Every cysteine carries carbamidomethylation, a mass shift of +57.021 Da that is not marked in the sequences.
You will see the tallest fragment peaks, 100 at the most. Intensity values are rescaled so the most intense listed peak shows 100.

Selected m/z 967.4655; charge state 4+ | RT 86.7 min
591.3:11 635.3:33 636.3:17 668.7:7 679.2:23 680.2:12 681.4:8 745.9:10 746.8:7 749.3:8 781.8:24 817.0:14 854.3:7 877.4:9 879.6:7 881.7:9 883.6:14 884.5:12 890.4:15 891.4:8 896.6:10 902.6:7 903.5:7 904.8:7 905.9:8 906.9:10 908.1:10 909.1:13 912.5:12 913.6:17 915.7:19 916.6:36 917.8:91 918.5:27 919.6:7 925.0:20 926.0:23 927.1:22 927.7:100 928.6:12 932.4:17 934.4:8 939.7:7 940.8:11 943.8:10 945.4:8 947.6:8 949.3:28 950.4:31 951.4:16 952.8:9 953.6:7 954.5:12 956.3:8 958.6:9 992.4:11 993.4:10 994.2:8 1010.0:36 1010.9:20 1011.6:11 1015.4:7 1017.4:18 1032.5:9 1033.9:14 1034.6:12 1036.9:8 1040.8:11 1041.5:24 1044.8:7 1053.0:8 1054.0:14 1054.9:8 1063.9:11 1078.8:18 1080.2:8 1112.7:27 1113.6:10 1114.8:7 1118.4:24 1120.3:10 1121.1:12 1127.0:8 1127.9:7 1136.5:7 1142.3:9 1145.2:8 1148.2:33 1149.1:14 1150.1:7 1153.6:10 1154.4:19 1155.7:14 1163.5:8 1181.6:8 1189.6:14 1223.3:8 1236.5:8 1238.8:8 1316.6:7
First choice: VTPQPGVPSEEAGAAVAAESSTGTWTTVWTDGLTSLDR and a sodium ion in place of a proton (+21.982 Da), position not fixed by the fragments (about even)
Identified fragments:
y5: 591.3
y21^2: 1153.6
y23^2: 1238.8
b7: 679.2
b10: 992.4
b19^2: 881.7
b20^2: 925.0
b22-H2O^2 or y18^2: 1010.0
b7+i: 680.2

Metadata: Digestion: trypsin. Fragmented using CID. Fragment masses are of low resolution, good to about 0.5 m/z.